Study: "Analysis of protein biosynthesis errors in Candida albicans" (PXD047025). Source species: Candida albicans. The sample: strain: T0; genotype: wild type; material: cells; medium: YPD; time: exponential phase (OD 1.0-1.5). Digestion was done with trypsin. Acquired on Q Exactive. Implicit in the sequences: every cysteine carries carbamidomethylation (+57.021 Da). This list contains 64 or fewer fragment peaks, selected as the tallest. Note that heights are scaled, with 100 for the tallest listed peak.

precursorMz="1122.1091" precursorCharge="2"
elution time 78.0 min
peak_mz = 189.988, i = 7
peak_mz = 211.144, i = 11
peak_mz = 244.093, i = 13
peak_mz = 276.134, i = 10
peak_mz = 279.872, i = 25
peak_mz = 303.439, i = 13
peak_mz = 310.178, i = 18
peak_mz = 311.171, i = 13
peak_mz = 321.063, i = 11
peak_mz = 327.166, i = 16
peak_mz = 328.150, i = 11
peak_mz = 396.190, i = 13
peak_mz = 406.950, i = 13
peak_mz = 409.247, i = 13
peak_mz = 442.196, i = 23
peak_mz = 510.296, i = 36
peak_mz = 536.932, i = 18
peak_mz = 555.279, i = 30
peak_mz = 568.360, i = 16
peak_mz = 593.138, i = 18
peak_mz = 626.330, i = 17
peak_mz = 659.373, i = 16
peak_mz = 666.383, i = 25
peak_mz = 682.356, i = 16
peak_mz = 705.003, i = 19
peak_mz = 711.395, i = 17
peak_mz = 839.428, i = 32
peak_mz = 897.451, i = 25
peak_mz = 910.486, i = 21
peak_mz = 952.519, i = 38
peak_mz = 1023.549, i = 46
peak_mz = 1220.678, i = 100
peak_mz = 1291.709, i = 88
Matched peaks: 310.18: y2 +YK | 409.25: y3 +V | 510.30: y4 +T | 666.38: y6 +GV | 897.45: y8 +CA | 1220.68: y11 +PIL | 1291.71: y12 +A | 211.14: b2 +IP | 555.28: b6 | 952.52: b10 | 1023.55: b11 +A | 327.17: int(PAGT) | 442.20: int(PAGTD)
Match: IPAGTDLANVAPILCAGVTVYK, probable, 90%
PTMs: only the fixed ones; Mass error: +0.2 ppm; Intensity explained: 60%; Backbone bonds with an ion: 9 of 21; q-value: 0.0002; Order not fixed by the main ion series: I1-P2, A3-D6, L7-V10, P12-L14, C15-A16, G17-V18, Y21-K22